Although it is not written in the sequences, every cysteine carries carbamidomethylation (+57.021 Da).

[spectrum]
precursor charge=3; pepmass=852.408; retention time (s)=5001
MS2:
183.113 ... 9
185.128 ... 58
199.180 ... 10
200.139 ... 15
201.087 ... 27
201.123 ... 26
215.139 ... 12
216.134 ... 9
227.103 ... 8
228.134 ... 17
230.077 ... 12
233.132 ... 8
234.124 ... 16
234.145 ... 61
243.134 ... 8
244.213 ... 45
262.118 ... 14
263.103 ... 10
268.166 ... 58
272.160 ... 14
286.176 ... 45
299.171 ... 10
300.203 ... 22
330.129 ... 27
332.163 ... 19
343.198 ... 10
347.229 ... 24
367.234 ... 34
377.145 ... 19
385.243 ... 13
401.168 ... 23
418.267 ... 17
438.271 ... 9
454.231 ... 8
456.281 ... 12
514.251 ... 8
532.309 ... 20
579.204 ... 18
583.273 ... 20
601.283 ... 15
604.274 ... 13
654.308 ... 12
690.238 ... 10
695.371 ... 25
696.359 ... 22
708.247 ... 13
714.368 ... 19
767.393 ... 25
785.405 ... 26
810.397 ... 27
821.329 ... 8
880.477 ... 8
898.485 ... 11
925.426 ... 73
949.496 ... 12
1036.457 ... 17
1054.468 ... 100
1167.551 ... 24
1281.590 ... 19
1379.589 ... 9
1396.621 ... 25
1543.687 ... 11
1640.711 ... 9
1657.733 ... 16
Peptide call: AITVAEEAINFDNLEDDYNAISK (0.99)
PTMs: none | Intensity explained: 80% | Backbone bonds with an ion: 19 of 22 | Protein: MIT domain protein (EHI_093860, C4LYH7) | Organism: Entamoeba histolytica | Neutral mass: 2554.202 Da | Order taken from the database: A1-I2, S22-K23
Explained peaks: 234.145 = y2; 347.229 = y3; 418.267 = y4; 532.309 = y5; 695.371 = y6; 810.397 = y7; 925.426 = y8; 1054.468 = y9; 1167.551 = y10; 1281.590 = y11; 1396.621 = y12; 1543.687 = y13; 1657.733 = y14; 185.128 = b2; 286.176 = b3; 385.243 = b4; 456.281 = b5; 714.368 = b7; 785.405 = b8; 898.485 = b9; 216.134 = y2-H2O; 201.123 = y4-NH3(2+); 1036.457 = y9-H2O; 1379.589 = y12-NH3; 1640.711 = y14-NH3; 268.166 = b3-H2O; 367.234 = b4-H2O; 438.271 = b5-H2O; 696.359 = b7-H2O; 767.393 = b8-H2O; 880.477 = b9-H2O; 200.139 = int(IN-CO); 201.087 = int(AE); 215.139 = int(IT); 228.134 = int(IN); 230.077 = int(DN); 234.124 = int(NF-CO); 243.134 = int(LE); 262.118 = int(NF); 263.103 = int(FD); 272.160 = int(TVA); 299.171 = int(AIN); 330.129 = int(AEE); 377.145 = int(NFD); 401.168 = int(AEEA)

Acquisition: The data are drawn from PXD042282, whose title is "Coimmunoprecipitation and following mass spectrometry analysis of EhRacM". Source organism: Entamoeba histolytica HM-1:IMSS. Recorded for this sample: strain: HM-1:IMSS; material: trophozoites; genotype: empty vector (pEhEx-HA mock); treatment: DSP crosslinking; medium: BIS medium; extract: anti-HA co-immunoprecipitation eluate. Enzymatic digestion was performed using trypsin. Spectrometer: Orbitrap Fusion Lumos.